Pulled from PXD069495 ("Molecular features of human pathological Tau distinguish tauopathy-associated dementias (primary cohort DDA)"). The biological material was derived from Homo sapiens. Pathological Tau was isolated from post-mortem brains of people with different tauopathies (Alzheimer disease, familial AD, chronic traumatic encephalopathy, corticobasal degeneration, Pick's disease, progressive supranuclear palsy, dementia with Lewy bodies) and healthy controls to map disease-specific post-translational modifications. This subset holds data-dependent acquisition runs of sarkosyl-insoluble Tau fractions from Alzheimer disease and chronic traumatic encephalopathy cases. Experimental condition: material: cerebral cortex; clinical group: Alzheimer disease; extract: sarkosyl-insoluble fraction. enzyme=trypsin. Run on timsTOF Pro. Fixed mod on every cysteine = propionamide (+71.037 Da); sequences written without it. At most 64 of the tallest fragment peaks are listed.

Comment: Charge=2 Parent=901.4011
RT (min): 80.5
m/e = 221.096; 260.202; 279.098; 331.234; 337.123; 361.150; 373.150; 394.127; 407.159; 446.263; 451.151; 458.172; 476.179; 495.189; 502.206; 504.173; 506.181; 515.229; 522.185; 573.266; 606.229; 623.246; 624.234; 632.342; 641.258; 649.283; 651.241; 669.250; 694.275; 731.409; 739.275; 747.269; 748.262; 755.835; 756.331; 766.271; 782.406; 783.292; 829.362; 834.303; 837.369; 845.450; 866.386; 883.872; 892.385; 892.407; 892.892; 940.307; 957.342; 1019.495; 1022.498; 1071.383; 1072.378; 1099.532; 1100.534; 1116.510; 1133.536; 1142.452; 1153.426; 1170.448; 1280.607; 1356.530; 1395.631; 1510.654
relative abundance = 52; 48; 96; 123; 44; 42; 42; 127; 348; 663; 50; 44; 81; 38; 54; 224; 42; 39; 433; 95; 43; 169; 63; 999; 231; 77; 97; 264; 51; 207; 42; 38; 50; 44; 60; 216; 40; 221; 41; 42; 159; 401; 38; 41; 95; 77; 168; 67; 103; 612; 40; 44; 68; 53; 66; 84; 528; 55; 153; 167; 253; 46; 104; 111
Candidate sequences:
  AGYDDFNCNVWDALK, 99%
Formula: C80H112N20O26S | Matched intensity: 82% | Observed mass: 1800.788 Da
Assigned peaks:
m/z 279.098: int. YD
m/z 331.234: y3
m/z 373.150: int. WDA
m/z 394.127: int. YDD
m/z 407.159: b4
m/z 446.263: y4
m/z 502.206: int. NCNV
m/z 504.173: b5-H2O
m/z 522.185: b5
m/z 632.342: y5
m/z 641.258: a6
m/z 651.241: b6-H2O
m/z 669.250: b6
m/z 731.409: y6
m/z 755.835: y12 2+
m/z 756.331: y12 2+ isotope
m/z 766.271: b7-NH3
m/z 783.292: b7
m/z 837.369: y13 2+
m/z 845.450: y7
m/z 892.385: precursor-H2O 2+
m/z 892.892: precursor-NH3 2+
m/z 940.307: b8-NH3
m/z 957.342: b8
m/z 1019.495: y8
m/z 1071.383: b9
m/z 1116.510: y9-NH3
m/z 1133.536: y9
m/z 1142.452: a10
m/z 1153.426: b10-NH3
m/z 1170.448: b10
m/z 1280.607: y10
m/z 1356.530: b11
m/z 1395.631: y11
m/z 1510.654: y12